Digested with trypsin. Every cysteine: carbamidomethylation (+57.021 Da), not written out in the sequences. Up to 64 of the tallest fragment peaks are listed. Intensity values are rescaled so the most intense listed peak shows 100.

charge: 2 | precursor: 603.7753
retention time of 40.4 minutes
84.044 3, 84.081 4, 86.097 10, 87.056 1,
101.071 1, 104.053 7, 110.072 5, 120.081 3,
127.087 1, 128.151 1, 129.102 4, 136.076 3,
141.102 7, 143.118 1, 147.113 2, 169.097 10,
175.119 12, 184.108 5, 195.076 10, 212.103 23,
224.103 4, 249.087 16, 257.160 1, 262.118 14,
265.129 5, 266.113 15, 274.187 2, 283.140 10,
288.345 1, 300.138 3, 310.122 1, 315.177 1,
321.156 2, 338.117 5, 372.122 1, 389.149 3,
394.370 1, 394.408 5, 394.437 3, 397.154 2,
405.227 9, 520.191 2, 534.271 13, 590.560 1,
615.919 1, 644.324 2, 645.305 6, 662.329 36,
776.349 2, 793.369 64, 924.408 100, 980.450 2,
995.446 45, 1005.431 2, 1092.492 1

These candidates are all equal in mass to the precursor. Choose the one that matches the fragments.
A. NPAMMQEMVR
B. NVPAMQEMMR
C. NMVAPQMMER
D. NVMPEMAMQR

A (NPAMMQEMVR). Matched b and y ions: 11 for A, 2 for B, 2 for C and 2 for D.

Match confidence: 99%
Annotated peaks: y7 = 924.408 | y6 = 793.369 | y8 = 995.446 | y5 = 662.329 | b2 = 212.103 | b3-NH3 = 266.113 | y4 = 534.271 | y1 = 175.119 | int PA = 169.097 | b3 = 283.140 | b2-NH3 = 195.076 | y3 = 405.227 | immonium M = 104.053 | int PA-CO = 141.102 | y5-NH3 = 645.305 | a2 = 184.108 | b3-H2O = 265.129 | int PAM = 300.138 | int MQE = 389.149 | immonium E-H2O = 84.044 | y6-NH3 = 776.349 | y5-H2O = 644.324 | y2 = 274.187 | int MMQE = 520.191 | b4-NH3 = 397.154 | a1 = 87.056 | y9 = 1092.492 | immonium Q = 101.071 | y2-NH3 = 257.160